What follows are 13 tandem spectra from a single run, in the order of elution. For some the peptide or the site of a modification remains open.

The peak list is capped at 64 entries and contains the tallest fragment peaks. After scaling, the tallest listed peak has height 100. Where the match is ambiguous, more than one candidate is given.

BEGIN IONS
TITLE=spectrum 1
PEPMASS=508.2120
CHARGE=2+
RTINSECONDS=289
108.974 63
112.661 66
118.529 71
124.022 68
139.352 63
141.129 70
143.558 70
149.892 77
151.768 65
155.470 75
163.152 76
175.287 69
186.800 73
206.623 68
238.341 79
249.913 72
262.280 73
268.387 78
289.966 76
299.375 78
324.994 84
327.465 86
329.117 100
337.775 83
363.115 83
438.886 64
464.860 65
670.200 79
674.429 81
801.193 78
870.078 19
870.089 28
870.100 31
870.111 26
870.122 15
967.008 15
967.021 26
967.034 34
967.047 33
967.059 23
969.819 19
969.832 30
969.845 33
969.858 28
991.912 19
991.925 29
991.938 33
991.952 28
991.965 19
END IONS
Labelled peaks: nothing assigned
Proposed peptides: unknown

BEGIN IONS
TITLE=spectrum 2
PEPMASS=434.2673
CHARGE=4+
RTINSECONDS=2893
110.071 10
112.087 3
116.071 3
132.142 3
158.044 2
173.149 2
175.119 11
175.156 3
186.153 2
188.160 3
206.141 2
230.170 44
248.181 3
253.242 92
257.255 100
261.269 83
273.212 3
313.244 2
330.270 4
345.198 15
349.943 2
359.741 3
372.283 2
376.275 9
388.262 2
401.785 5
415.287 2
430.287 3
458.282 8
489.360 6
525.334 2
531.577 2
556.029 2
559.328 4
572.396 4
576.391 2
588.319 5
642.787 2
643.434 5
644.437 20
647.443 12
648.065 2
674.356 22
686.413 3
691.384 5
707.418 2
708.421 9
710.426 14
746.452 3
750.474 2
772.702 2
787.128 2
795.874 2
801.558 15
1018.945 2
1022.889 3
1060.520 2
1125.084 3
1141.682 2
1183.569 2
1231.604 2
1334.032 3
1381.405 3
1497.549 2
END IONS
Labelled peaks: 175.12 -> y1 +R, 345.20 -> b1 +[TMT6plex]-D, 458.28 -> b2 +I, 559.33 -> b3 +T, 674.36 -> b4 +D, 686.41 -> y4-NH3, 430.29 -> a2, 112.09 -> immonium R-NH3, 230.17 -> tag ion
Proposed peptides:
1. [TMT6plex]-DITDK[TMT6plex]GNK[TMT6plex]R: favoured

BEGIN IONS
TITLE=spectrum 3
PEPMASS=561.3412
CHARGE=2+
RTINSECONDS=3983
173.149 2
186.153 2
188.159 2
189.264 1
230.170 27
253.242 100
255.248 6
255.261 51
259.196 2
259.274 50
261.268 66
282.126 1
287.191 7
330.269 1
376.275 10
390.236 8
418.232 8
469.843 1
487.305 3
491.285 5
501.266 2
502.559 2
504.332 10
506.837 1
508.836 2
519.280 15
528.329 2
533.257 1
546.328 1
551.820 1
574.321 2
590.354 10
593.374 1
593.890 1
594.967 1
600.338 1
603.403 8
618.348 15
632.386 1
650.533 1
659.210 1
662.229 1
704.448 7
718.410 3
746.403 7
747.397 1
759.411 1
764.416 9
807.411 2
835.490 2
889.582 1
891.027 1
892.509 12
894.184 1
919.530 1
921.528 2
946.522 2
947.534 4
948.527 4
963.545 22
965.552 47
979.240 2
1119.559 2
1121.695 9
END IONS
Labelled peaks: nothing assigned
Proposed peptides: no reliable match

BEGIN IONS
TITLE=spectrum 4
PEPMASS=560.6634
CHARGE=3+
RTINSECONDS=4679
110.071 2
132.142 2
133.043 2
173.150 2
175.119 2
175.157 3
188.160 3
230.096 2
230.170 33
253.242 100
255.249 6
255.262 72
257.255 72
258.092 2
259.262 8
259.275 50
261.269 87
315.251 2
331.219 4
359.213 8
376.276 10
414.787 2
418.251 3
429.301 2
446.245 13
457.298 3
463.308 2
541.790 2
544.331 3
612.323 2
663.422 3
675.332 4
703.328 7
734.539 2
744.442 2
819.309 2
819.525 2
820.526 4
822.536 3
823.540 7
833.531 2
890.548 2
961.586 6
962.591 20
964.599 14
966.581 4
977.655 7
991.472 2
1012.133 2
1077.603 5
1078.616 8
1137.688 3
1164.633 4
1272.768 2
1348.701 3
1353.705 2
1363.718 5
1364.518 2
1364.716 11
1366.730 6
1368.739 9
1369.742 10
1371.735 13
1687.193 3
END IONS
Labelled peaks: 376.28 -> y1 +K[TMT6plex], 977.66 -> y4 +PFK[TMT6plex], 1137.69 -> y5 +C[Carbamidomethyl], 359.21 -> b1 +[TMT6plex]-E, 446.25 -> b2 +S, 703.33 -> b4 +PC[Carbamidomethyl], 331.22 -> a1, 418.25 -> a2, 675.33 -> a4, 133.04 -> immonium C(cam), 230.17 -> tag ion
Proposed peptides:
1. [TMT6plex]-ESPC[Carbamidomethyl]PFK[TMT6plex]K[TMT6plex]: favoured
Likely interfering peptide: [TMT6plex]-GAVSLSK[TMT6plex] (2+), giving 457.30 -> b3, 463.31 -> y2, 544.33 -> b4, 663.42 -> y4, 744.44 -> b6, 833.53 -> y6

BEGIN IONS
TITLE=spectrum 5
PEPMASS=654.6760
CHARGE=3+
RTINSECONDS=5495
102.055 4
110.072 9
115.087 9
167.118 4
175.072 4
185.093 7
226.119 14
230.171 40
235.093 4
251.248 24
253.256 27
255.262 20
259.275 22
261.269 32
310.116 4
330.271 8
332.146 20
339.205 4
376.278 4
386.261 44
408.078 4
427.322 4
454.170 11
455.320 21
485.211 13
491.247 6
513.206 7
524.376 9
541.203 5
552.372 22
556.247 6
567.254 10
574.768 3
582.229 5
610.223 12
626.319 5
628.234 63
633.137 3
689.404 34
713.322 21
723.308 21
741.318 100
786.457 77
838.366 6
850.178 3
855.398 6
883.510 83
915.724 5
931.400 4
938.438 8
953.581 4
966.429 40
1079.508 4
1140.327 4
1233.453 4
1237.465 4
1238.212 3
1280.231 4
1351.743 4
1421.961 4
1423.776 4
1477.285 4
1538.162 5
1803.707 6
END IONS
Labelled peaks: nothing assigned
Proposed peptides: unknown

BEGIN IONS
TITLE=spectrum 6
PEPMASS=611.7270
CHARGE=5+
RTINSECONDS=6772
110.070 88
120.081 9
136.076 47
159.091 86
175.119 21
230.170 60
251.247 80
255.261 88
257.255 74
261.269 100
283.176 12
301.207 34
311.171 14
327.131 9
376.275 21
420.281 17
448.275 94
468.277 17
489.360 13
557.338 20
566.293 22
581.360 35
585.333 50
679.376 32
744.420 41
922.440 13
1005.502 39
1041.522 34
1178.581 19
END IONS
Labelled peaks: 175.12 -> y1 +R, 566.29 -> y4 +YVE, 679.38 -> y5 +I, 1005.50 -> y8 +PND, 301.21 -> b1 +[TMT6plex]-A, 448.28 -> b2 +F, 585.33 -> b3 +H, 420.28 -> a2, 557.34 -> a3, 327.13 -> int(PND), 110.07 -> immonium H, 120.08 -> immonium F, 136.08 -> immonium Y, 159.09 -> immonium W, 230.17 -> tag ion
Proposed peptides:
1. [TMT6plex]-AFHWGNK[TMT6plex]DYDK[TMT6plex]PNDIYVER: probable

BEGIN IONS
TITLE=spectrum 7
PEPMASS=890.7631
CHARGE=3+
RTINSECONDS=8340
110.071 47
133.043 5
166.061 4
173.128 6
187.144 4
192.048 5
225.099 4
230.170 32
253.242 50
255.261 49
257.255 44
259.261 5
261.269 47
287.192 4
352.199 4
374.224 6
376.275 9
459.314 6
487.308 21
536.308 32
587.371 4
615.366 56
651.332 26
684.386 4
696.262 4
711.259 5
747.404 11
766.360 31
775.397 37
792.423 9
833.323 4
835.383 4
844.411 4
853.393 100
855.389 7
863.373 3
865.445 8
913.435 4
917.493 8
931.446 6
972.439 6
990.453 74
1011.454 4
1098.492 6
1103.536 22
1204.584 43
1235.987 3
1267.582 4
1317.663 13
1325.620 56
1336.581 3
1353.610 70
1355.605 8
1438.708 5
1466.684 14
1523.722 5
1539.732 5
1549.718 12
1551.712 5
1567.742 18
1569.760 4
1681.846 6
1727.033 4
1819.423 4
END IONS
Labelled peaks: nothing assigned
Proposed peptides: not identified

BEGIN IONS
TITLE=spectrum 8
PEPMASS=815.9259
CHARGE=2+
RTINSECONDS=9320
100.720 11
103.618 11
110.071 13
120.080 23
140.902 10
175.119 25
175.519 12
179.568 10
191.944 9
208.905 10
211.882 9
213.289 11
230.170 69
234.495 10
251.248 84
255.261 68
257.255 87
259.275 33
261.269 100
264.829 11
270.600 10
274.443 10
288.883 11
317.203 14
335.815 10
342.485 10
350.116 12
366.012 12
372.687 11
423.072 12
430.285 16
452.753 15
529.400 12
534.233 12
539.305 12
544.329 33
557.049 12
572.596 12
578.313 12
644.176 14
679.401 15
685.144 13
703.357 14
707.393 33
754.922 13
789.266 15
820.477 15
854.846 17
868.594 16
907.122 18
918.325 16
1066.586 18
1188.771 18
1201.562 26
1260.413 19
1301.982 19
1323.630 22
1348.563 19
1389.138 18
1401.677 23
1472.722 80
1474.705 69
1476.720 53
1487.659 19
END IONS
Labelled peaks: 175.12 -> y1 +R, 1201.56 -> y9, 317.20 -> b1 +[TMT6plex]-S, 430.29 -> b2 +L, 544.33 -> b3 +N, 707.39 -> b4 +Y, 820.48 -> b5 +L, 679.40 -> a4, 120.08 -> immonium F, 230.17 -> tag ion
Proposed peptides:
1. [TMT6plex]-SLNYLC[Carbamidomethyl]SEFIR: favoured

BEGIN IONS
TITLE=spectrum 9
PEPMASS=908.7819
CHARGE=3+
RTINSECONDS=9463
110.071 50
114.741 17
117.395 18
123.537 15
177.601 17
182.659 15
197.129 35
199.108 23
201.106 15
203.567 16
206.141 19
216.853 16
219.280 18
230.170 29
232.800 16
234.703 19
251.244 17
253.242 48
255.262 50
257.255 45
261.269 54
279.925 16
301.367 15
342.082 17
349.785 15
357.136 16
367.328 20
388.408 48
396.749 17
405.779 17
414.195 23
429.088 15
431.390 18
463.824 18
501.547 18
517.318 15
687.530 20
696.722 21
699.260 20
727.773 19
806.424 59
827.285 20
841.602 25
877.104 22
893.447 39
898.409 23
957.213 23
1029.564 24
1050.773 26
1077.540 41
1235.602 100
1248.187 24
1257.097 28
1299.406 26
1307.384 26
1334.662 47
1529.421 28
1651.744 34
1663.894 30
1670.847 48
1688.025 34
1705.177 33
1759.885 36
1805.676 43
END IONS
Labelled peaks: nothing assigned
Proposed peptides: unassigned

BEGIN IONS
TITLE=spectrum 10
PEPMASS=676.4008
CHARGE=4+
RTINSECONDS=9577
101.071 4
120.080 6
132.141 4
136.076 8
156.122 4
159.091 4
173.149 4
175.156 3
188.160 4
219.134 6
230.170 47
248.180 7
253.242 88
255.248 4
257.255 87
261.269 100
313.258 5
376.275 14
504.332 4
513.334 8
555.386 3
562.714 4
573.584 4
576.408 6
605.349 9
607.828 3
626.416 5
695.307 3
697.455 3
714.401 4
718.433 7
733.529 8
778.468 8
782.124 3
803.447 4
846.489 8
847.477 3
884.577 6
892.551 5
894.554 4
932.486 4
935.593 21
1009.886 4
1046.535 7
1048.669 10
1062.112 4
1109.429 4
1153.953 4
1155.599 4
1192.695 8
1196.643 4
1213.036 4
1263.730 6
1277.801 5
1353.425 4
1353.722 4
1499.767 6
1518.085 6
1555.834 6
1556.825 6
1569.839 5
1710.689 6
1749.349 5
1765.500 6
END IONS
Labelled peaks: 376.28 -> y1 +K[TMT6plex], 733.53 -> y2 +K[TMT6plex], 935.59 -> y4 +SD, 1048.67 -> y5 +L, 1192.70 -> b6, 1263.73 -> b7 +A, 1555.83 -> b9 +YE, 120.08 -> immonium F, 136.08 -> immonium Y, 230.17 -> tag ion, 1556.83 -> b9 isotope
Proposed peptides:
1. [TMT6plex]-FK[TMT6plex]EISEAYEVLSDK[TMT6plex]K[TMT6plex]: probable

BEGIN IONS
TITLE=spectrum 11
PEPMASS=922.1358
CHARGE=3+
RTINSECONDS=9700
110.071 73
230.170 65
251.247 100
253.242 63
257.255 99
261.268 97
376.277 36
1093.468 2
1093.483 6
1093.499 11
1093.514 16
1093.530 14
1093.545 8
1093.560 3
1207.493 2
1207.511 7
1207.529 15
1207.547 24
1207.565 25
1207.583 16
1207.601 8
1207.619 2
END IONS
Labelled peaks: nothing assigned
Proposed peptides: unidentified

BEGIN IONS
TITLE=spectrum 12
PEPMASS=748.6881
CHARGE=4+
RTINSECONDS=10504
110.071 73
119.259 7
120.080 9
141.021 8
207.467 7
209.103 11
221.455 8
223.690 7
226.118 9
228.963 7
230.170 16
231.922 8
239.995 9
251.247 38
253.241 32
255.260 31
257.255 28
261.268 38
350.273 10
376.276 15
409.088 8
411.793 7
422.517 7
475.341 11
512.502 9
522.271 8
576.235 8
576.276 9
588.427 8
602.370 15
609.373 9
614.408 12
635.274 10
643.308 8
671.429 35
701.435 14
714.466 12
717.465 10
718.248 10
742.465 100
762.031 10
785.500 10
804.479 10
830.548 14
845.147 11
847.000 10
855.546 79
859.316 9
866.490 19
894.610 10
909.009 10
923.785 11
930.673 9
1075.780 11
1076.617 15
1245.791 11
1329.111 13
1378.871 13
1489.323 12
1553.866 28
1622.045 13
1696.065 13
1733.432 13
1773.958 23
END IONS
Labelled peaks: 376.28 -> y1 +K[TMT6plex], 602.37 -> y3 +PE, 701.44 -> y4 +V, 1553.87 -> y11, 614.41 -> b4, 671.43 -> b5 +G, 742.47 -> b6 +A, 855.55 -> b7 +L, 714.47 -> a6, 609.37 -> int(PLEIR), 110.07 -> immonium H, 230.17 -> tag ion
Proposed peptides:
1. [TMT6plex]-VATLGALHALYVPLEIREDVPEK[TMT6plex]: probable

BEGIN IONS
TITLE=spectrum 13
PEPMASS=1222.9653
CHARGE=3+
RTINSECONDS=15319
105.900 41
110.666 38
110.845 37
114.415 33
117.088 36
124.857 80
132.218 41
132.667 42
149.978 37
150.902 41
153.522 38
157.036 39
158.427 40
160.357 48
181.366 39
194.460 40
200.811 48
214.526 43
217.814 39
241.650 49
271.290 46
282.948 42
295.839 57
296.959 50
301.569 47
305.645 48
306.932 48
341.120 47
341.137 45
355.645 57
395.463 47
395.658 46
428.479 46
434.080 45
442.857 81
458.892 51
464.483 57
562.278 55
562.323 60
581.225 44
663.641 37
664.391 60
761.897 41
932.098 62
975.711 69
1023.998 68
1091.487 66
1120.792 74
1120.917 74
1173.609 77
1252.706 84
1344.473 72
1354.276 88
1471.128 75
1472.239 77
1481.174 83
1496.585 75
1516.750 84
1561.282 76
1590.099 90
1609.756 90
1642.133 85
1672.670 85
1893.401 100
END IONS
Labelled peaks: nothing assigned
Proposed peptides: none found

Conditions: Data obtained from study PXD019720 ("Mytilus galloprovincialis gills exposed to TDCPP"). Sample source (organism): Mytilus galloprovincialis. Sample conditions: run type: fraction series; material: gills; mixed conditions: control, solvent control (acetone) and TDCPP 10 µg/L at 7 and 28 days; extract: high pH reversed-phase peptide fraction; fraction: fraction 6. The protease here was trypsin. Instrument for these spectra: LTQ Orbitrap Elite.